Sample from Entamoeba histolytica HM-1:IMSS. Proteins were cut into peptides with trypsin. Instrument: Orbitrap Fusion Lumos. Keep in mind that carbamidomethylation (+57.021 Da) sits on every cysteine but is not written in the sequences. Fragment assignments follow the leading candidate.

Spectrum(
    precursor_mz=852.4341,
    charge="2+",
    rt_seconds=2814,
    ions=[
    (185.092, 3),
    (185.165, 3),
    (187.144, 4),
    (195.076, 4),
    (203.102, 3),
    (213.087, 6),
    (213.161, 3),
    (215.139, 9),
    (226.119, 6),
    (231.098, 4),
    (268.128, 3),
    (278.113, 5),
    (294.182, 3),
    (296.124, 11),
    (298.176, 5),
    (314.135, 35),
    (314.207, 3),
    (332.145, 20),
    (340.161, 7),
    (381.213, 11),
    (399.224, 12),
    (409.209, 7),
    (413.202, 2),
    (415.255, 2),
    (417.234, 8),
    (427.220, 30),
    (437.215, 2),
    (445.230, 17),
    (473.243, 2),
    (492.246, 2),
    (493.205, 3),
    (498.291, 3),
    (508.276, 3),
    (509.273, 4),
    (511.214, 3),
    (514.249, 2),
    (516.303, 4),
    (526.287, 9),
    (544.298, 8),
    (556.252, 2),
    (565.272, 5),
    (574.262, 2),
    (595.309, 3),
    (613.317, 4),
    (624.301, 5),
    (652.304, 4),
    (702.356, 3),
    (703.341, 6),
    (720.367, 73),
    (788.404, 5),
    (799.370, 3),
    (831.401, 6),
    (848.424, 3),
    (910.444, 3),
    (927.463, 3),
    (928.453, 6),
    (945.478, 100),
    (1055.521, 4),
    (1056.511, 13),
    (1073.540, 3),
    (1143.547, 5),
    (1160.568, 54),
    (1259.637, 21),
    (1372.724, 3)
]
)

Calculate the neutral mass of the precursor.
M = (m/z − 1.00728) × 2 = 1702.854 Da.

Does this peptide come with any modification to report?
No reportable modification.

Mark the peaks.
y2 +FK 294.182; y3 +S 381.213; y4 +Q 509.273; y6 +PN 720.367; y7 +Q 848.424; y8 +P 945.478; y8++ 473.243; y9 +Q 1073.540; y10 +S 1160.568; y11 +V 1259.637; y12 +L 1372.724; b2 +ET 231.098; b3 +T 332.145; b4 +L 445.230; b5 +V 544.298; y4-NH3 492.246; y6-H2O 702.356; y6-NH3 703.341; y7-NH3 831.401; y8-H2O 927.463; y8-NH3 928.453; y9-H2O 1055.521; y9-NH3 1056.511; y10-NH3 1143.547; b2-H2O 213.087; b3-H2O 314.135; b4-H2O 427.220; b5-H2O 526.287; b6-H2O 613.317; a2 203.102; a4 417.234; a5 516.303; internal LV-CO 185.165; internal TL-CO 187.144; internal LV 213.161; internal TL 215.139; internal QP 226.119; internal TLV 314.207; internal QPN 340.161; internal TTLV 415.255; internal PQPN 437.215; internal PQPNQ 565.272; internal PNQSF 574.262; internal PQPNQS 652.304

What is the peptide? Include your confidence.
1. ETTLVSQPQPNQSFK, probability 0.99